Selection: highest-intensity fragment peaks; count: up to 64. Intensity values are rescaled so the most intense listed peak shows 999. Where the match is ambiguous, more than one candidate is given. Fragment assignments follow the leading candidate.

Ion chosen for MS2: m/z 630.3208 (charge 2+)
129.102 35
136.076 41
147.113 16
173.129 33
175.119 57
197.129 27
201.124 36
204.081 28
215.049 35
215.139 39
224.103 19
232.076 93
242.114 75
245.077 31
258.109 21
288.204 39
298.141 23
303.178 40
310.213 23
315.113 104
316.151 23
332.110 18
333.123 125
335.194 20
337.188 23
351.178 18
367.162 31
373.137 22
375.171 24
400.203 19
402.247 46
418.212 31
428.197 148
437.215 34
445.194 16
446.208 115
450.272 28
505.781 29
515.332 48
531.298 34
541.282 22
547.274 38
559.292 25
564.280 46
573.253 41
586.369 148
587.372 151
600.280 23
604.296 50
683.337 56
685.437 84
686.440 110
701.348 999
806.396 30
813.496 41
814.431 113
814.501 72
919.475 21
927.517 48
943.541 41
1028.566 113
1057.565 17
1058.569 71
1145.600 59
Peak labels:
147.113,y1 +K
335.194,y3 +ST
547.274,y5 +PD
604.296,y6 +G
701.348,y7 +P
351.178,y7 2+
814.431,y8 +I
927.517,y9 +L
1028.566,y10 +T
232.076,b2 +AC[Carbamidomethyl]
333.123,b3 +T
446.208,b4 +L
559.292,b5 +I
129.102,y1-H2O
683.337,y7-H2O
505.781,y10-H2O 2+
315.113,b3-H2O
428.197,b4-H2O
541.282,b5-H2O
204.081,a2
418.212,a4
531.298,a5
197.129,internal-TL-H2O
215.139,internal-TL
367.162,internal-PGPD
375.171,internal-C[Carbamidomethyl]TL
Proposed peptide: AC[Carbamidomethyl]TLIPGPDSTK (prob. 99%)
Modifications: carbamidomethylation on C2
Chemical formula: C53H90N14O19S
Bonds covered: 8 of 11
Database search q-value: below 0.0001
Measured neutral mass: 1258.627 Da
Order not fixed by the main ion series: A1-C2, P8-D9, S10-T11
Likely also present: LSDEQVALVQR, charge 2, m/z 629.35; its peaks: y1 175.119, b2 201.124, y2 303.178, b3 316.151, y3 402.247, b4 445.194, y4 515.332, b5 573.253, y5 586.369, y6 685.437, y7 813.496, y9 1057.565

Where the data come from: In terms of species, the sample is from Cricetulus griseus. Experimental condition: strain: CHO-K1GS (non-antibody producing); material: cell pellet; medium: CD FortiCHO with 4 mM L-glutamine; treatment: cycloheximide before harvest; dose: 100 µg/ml for 5 min; time: 96 h (exponential phase). Proteins were proteolysed with trypsin. Mass spectrometer: Orbitrap Eclipse. Fragmentation method: HCD.